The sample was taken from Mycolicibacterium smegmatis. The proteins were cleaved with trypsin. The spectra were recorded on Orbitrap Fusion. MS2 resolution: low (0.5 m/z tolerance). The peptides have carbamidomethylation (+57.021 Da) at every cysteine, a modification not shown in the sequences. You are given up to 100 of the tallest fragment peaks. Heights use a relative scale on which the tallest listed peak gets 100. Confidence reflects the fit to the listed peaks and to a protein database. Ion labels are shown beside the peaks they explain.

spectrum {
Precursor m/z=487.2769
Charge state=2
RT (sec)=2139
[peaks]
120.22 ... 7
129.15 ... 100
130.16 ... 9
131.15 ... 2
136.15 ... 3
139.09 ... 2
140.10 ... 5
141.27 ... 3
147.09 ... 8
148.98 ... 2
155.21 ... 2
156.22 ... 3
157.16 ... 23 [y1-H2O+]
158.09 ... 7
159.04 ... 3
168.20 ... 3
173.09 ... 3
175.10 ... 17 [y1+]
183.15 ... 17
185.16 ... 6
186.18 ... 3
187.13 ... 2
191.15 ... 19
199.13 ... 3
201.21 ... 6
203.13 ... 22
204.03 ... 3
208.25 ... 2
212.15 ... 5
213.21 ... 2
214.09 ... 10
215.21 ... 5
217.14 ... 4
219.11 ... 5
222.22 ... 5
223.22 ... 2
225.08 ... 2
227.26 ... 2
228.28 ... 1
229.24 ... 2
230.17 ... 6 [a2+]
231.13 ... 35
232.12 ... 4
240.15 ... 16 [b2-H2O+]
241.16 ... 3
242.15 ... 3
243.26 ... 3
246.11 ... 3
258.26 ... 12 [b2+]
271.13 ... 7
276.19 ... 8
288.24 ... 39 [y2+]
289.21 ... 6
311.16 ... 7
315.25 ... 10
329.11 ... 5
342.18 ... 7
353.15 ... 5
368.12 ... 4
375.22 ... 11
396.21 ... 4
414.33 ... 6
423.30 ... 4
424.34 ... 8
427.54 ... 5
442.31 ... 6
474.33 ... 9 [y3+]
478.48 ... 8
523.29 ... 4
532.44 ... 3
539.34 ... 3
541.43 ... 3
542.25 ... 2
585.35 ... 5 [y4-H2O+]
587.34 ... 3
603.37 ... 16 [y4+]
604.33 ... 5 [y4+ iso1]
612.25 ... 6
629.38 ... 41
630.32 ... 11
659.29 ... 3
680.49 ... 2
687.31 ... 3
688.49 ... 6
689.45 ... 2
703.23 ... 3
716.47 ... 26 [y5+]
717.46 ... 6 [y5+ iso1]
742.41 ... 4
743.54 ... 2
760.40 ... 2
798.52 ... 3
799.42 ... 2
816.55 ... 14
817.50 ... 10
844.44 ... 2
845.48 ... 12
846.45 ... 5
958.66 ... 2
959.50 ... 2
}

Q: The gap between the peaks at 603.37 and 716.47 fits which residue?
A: A gap of 113.10 fits leucine or isoleucine (L/I), residue mass 113.08.

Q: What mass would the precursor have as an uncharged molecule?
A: Take the m/z, subtract 1.00728, multiply what remains by 2, and you get 972.539 Da.

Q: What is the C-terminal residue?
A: That is arginine (R).

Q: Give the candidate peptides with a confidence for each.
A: {"EKIEWIR": 0.98}

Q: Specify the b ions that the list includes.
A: b2.

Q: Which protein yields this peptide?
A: Alkanesulfonate monooxygenase (MSMEI_2588, I7G721), residues 213 to 219 (shared; other genes: 1).

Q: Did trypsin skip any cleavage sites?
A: 1 left uncut: after K2.